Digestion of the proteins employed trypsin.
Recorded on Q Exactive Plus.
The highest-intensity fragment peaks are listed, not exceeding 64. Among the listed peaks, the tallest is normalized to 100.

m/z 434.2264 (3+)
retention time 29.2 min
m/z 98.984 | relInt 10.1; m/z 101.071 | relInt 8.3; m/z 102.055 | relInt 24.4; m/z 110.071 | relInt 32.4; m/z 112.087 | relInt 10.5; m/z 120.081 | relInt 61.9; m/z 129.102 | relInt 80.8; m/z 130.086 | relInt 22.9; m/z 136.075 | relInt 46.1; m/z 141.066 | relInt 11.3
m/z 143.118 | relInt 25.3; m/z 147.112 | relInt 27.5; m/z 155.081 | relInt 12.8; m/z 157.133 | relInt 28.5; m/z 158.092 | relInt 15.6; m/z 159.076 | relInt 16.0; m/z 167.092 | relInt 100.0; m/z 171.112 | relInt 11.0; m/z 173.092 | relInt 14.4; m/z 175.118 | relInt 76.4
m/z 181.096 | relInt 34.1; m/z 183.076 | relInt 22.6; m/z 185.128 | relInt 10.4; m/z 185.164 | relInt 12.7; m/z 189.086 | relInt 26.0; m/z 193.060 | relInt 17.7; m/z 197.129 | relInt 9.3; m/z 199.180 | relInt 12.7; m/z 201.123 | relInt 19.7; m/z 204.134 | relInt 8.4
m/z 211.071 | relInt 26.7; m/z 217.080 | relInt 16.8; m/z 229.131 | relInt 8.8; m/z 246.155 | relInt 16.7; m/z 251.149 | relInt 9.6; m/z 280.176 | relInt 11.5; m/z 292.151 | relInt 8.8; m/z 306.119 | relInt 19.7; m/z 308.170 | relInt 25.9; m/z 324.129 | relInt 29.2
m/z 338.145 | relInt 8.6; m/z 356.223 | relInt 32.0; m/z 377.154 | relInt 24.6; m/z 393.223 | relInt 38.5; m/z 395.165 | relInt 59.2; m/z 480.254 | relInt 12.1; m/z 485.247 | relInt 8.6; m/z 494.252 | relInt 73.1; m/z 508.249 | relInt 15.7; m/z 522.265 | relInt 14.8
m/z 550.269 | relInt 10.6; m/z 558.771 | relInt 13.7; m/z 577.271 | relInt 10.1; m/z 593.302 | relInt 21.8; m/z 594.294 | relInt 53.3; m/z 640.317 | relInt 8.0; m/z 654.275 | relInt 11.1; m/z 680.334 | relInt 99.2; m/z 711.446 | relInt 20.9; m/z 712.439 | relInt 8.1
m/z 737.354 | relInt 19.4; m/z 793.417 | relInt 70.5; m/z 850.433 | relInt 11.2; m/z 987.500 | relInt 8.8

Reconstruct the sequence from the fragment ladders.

The uncharged mass of the precursor at m/z 434.2264 (3+) is 1299.657 Da.

Series: y; read from: C-terminus; start: water plus a proton (19.018):
y1 175.118: +156.100 = R
y2 246.155: +71.037 = A
y3 393.223: +147.068 = F
y4 522.265: +129.042 = E
y5 593.302: +71.037 = A
y6 680.334: +87.032 = S
y7 793.417: +113.083 = L/I
y8 987.500: +194.083 = H(+57.02)
The whole peptide (MH+) lies 313.16 above the last y ion, matching a stretch of undetermined residues

The b ions, taken from the N-terminus, build up from a proton (1.007):
b2 185.128: +184.121 = tentatively A + L/I, order unknown
b4 508.249: +323.121 = tentatively H + W, order unknown

Joining the ladders at b 185.128 and y 987.500: 129.04 = E

From these steps alone: {184.121}EH(cam)LSAEFAR. Leu and Ile weigh the same, so both are written L.

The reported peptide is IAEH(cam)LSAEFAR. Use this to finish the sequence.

IA accounts for the 184.121 gap (calc. 184.121).
Its calculated mass is 1299.657 Da, and the precursor gives 1299.657.

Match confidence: 90%
Ion assignments: 175.12 -> y1, 246.16 -> y2, 393.22 -> y3, 522.27 -> y4, 593.30 -> y5, 680.33 -> y6, 793.42 -> y7, 987.50 -> y8, 494.25 -> y8++, 558.77 -> y9++, 594.29 -> y10++, 185.13 -> b2, 508.25 -> b4, 158.09 -> y1-NH3, 229.13 -> y2-NH3, 485.25 -> y8-H2O++, 157.13 -> a2, 480.25 -> a4, 141.07 -> SA-H2O internal, 159.08 -> SA internal, 201.12 -> LS internal, 280.18 -> H(cam)L-CO internal, 306.12 -> EH(cam)-H2O internal, 308.17 -> H(cam)L internal, 324.13 -> EH(cam) internal, 377.15 -> AEH(cam)-H2O internal, 395.17 -> AEH(cam) internal, 102.06 -> immonium E, 110.07 -> immonium H, 112.09 -> immonium R-NH3, 120.08 -> immonium F